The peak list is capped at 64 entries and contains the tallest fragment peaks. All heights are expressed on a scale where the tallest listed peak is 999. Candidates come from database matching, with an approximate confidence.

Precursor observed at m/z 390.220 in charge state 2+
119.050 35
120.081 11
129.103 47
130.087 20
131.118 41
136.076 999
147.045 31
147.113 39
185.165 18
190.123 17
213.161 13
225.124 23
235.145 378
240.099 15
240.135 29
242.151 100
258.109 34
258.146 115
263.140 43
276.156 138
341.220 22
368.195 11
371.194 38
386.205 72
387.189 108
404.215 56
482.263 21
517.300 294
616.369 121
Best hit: YVGAIEK (95%)
Matched intensity: 81%; Protein's organism: Homo sapiens; Observed mass: 778.425 Da; Residues whose order the peaks leave open: G3-I5
Explained peaks:
119.050 35 unknown
120.081 11 unknown
129.103 47 y1-H2O
130.087 20 y1-NH3
131.118 41 unknown
136.076 999 imm(Y)
147.045 31 unknown
147.113 39 y1
185.165 18 unknown
190.123 17 unknown
213.161 13 unknown
225.124 23 unknown
235.145 378 a2
240.099 15 unknown
240.135 29 unknown
242.151 100 int GAI
258.109 34 unknown
258.146 115 y2-H2O
263.140 43 b2
276.156 138 y2
341.220 22 int VGAI
368.195 11 unknown
371.194 38 int GAIE
386.205 72 unknown
387.189 108 unknown
404.215 56 unknown
482.263 21 unknown
517.300 294 y5
616.369 121 y6

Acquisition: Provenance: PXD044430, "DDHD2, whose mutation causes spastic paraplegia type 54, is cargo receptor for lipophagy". Species: Homo sapiens. Conditions of this sample: strain: 293T; material: cell lysate; genotype: FLAG-DDHD2 overexpression; treatment: oleic acid; extract: anti-FLAG immunoprecipitation. The digest was prepared with trypsin. Setup: Orbitrap Fusion Lumos, HCD.